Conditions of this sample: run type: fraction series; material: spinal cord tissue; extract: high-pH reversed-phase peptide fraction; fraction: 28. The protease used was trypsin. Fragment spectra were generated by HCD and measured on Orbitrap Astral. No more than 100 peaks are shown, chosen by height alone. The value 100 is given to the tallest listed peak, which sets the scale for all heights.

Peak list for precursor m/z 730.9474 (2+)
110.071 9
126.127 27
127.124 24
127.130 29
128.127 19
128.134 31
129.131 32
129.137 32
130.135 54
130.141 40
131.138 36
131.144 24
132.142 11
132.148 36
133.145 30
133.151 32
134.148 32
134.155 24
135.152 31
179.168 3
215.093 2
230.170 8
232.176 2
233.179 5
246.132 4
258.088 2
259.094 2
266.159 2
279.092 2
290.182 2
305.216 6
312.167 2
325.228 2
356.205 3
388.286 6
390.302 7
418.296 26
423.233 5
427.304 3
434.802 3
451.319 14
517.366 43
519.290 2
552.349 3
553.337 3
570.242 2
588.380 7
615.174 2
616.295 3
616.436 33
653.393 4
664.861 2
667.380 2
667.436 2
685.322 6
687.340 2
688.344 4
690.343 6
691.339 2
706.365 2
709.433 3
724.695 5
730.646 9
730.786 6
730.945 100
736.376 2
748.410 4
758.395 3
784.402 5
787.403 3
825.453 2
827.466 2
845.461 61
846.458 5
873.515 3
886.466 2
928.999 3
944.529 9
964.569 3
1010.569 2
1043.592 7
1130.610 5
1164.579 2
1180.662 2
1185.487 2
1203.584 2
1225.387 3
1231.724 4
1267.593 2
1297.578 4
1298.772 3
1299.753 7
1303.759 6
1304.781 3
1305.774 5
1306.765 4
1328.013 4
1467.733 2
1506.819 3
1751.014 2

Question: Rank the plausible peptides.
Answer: [+304.2071]-LVVPC[+57.0215]HK[+304.2071] (confidence 99%)

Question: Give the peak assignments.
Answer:
| m/z | ion |
|---|---|
| 110.071 | immonium H |
| 126.127 | tag reporter |
| 127.124 | tag reporter |
| 127.130 | tag reporter |
| 128.127 | tag reporter |
| 128.134 | tag reporter |
| 129.131 | tag reporter |
| 129.137 | tag reporter |
| 130.135 | tag reporter |
| 130.141 | tag reporter |
| 131.138 | tag reporter |
| 131.144 | tag reporter |
| 132.142 | tag reporter |
| 132.148 | tag reporter |
| 133.145 | tag reporter |
| 133.151 | tag reporter |
| 134.148 | tag reporter |
| 134.155 | tag reporter |
| 135.152 | tag reporter |
| 258.088 | internal PC[+57.0215] |
| 305.216 | whole tag |
| 390.302 | a1 |
| 418.296 | b1 |
| 423.233 | y4++ |
| 451.319 | y1 |
| 517.366 | b2 |
| 588.380 | y2 |
| 616.436 | b3 |
| 730.945 | prec++ |
| 748.410 | y3 |
| 845.461 | y4 |
| 846.458 | y4 isotope |
| 873.515 | b5 |
| 944.529 | y5 |
| 1010.569 | b6 |
| 1043.592 | y6 |

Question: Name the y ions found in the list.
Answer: y1, y2, y3, y4, y5 and y6.

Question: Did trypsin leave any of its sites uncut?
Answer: No, none.

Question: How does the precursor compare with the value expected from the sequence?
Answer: Calculated m/z 730.9488 implies an error of -1.9 ppm.

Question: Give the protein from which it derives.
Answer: Tyrosine-protein kinase Fyn (FYN, P06241), residues 242 to 248.